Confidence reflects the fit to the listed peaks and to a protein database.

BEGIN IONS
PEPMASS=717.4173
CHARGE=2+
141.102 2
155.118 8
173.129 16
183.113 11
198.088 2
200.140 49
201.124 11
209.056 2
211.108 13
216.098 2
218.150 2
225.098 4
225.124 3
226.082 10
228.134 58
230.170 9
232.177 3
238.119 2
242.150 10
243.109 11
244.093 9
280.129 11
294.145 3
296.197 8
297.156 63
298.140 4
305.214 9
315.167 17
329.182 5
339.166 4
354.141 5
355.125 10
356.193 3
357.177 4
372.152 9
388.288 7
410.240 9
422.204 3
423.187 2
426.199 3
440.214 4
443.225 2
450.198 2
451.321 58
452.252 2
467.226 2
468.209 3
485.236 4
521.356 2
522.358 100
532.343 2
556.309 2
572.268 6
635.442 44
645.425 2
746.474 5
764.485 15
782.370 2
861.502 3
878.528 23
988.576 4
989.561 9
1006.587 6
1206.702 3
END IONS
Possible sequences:
  NLSLQNEIAK[+304.2071] 0.99
Molecular formula: C56[13C]7H109N15[15N]2O20
Precursor error: -0.7 ppm
Share of listed intensity explained: 85%
Backbone bonds with an ion: 8 of 9
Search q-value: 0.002
Protein's organism: Homo sapiens
Precursor neutral mass: 1432.820 Da
Order taken from the database: N1-L2
Peak labels:
451.321: y1
522.358: y2
635.442: y3
764.485: y4
878.528: y5
1006.587: y6
1206.702: y8
228.134: b2
315.167: b3
556.309: b5
746.474: y4-H2O
861.502: y5-NH3
988.576: y6-H2O
989.561: y6-NH3
211.108: b2-NH3
297.156: b3-H2O
298.140: b3-NH3
410.240: b4-H2O
782.370: b7-NH3
200.140: a2
173.129: internal-LS-CO
183.113: internal-LS-H2O
201.124: internal-LS
216.098: internal-NE-CO
226.082: internal-NE-H2O
242.150: internal-LQ
243.109: internal-QN
244.093: internal-NE
329.182: internal-SLQ
339.166: internal-NEI-H2O
354.141: internal-QNE-H2O
356.193: internal-LQN
357.177: internal-NEI
372.152: internal-QNE
443.225: internal-SLQN
485.236: internal-LQNE
305.214: cleaved tag

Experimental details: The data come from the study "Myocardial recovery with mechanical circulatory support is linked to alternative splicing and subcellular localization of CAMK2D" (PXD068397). Taxonomy: Homo sapiens. The digest was prepared with trypsin. For these measurements the instrument was Q Exactive HF-X. Note that fragments of known charge are reported as if singly charged.